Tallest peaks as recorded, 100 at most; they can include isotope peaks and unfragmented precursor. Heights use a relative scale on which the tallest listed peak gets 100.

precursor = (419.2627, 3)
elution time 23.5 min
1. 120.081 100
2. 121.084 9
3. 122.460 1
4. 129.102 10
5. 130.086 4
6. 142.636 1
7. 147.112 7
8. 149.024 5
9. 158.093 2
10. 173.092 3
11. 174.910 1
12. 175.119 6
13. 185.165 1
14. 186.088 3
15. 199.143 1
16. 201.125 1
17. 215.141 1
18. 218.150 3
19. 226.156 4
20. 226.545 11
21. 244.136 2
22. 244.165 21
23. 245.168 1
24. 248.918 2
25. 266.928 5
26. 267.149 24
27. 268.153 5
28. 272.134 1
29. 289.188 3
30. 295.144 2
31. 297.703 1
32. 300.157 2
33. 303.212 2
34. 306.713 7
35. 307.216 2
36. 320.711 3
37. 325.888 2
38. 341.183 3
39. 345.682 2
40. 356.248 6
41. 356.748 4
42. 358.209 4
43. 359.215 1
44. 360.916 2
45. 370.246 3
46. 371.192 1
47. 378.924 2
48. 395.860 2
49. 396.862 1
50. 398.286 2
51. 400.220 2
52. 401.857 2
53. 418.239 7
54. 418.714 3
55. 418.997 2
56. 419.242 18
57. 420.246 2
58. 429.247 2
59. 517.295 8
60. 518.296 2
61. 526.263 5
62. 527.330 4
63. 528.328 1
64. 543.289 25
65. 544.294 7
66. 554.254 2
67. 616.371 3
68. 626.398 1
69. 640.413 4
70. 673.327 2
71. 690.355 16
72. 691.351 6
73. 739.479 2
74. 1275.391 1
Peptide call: RKLELVVEAAK
Posterior probability: 90%
Monoisotopic mass: 1254.7660 Da
Precursor error: +0.2 ppm
Matched intensity: 14%
Bonds covered: 7 of 10
Measured neutral mass: 1254.766 Da
Order taken from the database: R1-L3, V7-E8
Peak labels: [(129.10, "y1-H2O"), (130.09, "y1-NH3"), (147.11, "y1"), (201.13, "y2-NH3"), (218.15, "y2"), (289.19, "y3"), (320.71, "b5 2+"), (370.25, "b6 2+"), (398.29, "b3"), (400.22, "y4-H2O"), (517.30, "y5"), (518.30, "y5 isotope"), (527.33, "b4"), (616.37, "y6"), (640.41, "b5"), (739.48, "b6")]
Looks chimeric with: FFNANPK (2+, m/z 419.22): y2 244.17, b2 295.14, y3 358.21, y4 429.25, y5 543.29, y6 690.36

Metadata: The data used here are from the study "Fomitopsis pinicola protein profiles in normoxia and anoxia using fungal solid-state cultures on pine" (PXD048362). The sample was obtained from Fomitopsis pinicola. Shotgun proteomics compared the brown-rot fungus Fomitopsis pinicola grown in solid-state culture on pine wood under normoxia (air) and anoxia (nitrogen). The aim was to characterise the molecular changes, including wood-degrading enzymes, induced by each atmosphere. Protease for the digest: trypsin. Instrument used: Orbitrap Exploris 480.